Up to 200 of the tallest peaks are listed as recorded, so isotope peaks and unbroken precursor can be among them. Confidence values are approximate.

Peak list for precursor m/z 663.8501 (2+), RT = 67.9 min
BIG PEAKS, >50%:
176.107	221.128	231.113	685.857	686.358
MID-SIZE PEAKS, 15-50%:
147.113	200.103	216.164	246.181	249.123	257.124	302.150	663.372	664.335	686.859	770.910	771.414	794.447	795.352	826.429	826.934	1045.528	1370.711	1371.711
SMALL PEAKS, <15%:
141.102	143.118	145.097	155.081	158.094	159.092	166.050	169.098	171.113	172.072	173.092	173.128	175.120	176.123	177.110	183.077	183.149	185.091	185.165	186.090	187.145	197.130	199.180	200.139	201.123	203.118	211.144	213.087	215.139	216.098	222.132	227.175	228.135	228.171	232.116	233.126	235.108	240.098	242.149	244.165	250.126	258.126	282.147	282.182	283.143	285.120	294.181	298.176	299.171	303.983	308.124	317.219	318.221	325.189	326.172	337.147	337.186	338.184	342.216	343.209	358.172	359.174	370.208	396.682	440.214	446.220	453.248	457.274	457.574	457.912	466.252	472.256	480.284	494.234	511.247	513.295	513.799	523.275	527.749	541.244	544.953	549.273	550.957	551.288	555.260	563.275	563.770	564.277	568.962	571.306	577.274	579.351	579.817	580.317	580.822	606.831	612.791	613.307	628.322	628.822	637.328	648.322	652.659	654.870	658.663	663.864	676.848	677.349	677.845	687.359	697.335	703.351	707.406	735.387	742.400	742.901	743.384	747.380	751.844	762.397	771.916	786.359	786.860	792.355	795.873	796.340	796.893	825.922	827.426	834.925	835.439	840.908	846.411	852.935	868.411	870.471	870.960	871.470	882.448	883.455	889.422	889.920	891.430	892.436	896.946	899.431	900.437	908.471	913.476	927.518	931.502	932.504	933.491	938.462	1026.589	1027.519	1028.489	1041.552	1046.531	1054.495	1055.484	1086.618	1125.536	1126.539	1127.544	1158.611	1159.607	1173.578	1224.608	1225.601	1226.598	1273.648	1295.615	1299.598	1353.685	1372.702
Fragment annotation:
y1	147.11
y7	735.39
y8	882.45
y9	1045.53
y9^2+	523.28
y10	1158.61
y10^2+	579.82
y11^2+	628.32
b2	169.10
b3	282.18
y9-H2O	1027.52
y9-NH3	1028.49
b7-H2O	762.40
a2	141.10
y10^2+ M+1	580.32
y10^2+ M+2	580.82
y11^2+ M+1	628.82
y8 M+1	883.46
y9 M+1	1046.53
y10 M+1	1159.61
Proposed peptides:
  APIYFSTGLTEK [fairly high, 90%]
Modifications: none
Elemental formula: C62H95N13O19
Calculated mass: 1325.6867 Da
Share of listed intensity explained: 8%
Bonds covered: 6 of 11
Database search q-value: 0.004
Precursor neutral mass: 1325.686 Da
Likely co-fragmented peptide: FTAQGLPDLNHSQVYAVK, charge 3, m/z 663.35; its peaks: y2 246.18, b2 249.12, y3 317.22, y4 480.28, y5 579.35, y6 707.41, y7 794.45, y8 931.50, y12 1370.71

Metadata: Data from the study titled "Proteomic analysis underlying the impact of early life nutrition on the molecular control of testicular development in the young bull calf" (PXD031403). The analysed material came from Bos taurus. Conditions of this sample: material: testes parenchyma. Peptides were produced with trypsin as the protease. Run on Q Exactive, fragmented with HCD.